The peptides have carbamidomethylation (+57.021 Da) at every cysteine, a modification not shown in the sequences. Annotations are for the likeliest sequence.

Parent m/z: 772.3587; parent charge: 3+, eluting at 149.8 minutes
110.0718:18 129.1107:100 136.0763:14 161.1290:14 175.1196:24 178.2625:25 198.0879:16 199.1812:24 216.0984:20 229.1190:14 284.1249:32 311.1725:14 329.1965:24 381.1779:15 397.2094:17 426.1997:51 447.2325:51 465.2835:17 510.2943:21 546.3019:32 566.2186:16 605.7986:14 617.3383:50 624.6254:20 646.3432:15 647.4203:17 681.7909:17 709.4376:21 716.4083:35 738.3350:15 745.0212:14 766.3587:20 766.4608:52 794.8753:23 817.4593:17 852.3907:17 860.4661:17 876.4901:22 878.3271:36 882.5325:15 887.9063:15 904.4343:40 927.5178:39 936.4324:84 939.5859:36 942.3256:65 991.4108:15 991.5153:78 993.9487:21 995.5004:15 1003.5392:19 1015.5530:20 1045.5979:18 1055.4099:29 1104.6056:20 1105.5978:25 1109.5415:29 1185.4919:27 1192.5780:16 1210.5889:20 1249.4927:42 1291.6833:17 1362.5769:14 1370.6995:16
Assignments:
y1: 175.1196
y4: 566.2186
y8: 942.3256
y9: 1055.4099
y11: 1249.4927
y12: 1362.5769
y12++: 681.7909
y13++: 738.3350
y14++: 794.8753
y15++: 852.3907
y16++: 887.9063
y17++: 936.4324
y18++: 993.9487
b2: 216.0984
y8-CH4SO: 878.3271
y9-CH4SO: 991.4108
y11-CH4SO: 1185.4919
y17-CH4SO++: 904.4343
b2-H2O: 198.0879
b3-H2O: 311.1725
b4-H2O: 426.1997
b11-H2O: 1105.5978
p-H2O+++: 766.3587
internal DPA: 284.1249
internal LDPA: 397.2094
internal PADLL: 510.2943
immonium H: 110.0718
Best candidate: QSLDPADLLIGHIGGM[Oxidation]DCCAR (99%)
Chemical formula: C94H155N29O33S3; Monoisotopic mass: 2314.0504 Da; Matched intensity: 43%; Cleavages seen: 13 of 20; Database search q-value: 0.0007; Taxon: Rhizobium etli

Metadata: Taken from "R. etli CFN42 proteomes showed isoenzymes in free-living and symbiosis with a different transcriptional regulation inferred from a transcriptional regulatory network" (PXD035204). Organism: Rhizobium etli CFN 42. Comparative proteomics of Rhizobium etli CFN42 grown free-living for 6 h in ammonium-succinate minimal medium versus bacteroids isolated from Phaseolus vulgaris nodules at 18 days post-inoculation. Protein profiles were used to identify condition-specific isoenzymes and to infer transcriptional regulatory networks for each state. Experimental condition: strain: CFN42; material: free-living cells; setting: free-living culture; time: 6 h growth; medium: minimal medium with ammonium chloride and succinate. The protease used was trypsin. Measured on LTQ (HCD).